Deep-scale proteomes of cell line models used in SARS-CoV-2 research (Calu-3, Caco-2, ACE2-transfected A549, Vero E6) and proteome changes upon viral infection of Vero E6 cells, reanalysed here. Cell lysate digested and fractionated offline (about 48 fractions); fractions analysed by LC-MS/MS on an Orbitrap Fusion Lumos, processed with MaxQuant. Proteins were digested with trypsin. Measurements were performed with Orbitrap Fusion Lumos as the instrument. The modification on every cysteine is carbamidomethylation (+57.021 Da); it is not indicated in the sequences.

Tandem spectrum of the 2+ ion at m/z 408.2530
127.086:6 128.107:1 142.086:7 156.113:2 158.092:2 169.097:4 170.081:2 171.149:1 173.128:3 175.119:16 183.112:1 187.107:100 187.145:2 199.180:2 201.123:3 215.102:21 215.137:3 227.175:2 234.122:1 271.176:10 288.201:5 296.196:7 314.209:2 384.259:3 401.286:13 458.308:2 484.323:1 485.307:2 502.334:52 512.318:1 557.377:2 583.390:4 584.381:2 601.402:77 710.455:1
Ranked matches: {"DVVTLIR": "60%", "DVVTLLR": "35%"}
Labelled peaks for the leading candidate:
158.09	y1-NH3
173.13	int(VT-CO)
175.12	y1
183.11	int(VT-H2O)
187.11	a2
187.15	int(TL-CO)
199.18	int(LI-CO)
201.12	int(VT)
215.10	b2
215.14	int(TL)
227.18	int(LI)
271.18	y2-NH3
288.20	y2
296.20	int(VTL-H2O)
314.21	int(VTL)
384.26	y3-NH3
401.29	y3
484.32	y4-H2O
485.31	y4-NH3
502.33	y4
583.39	y5-H2O
584.38	y5-NH3
601.40	y5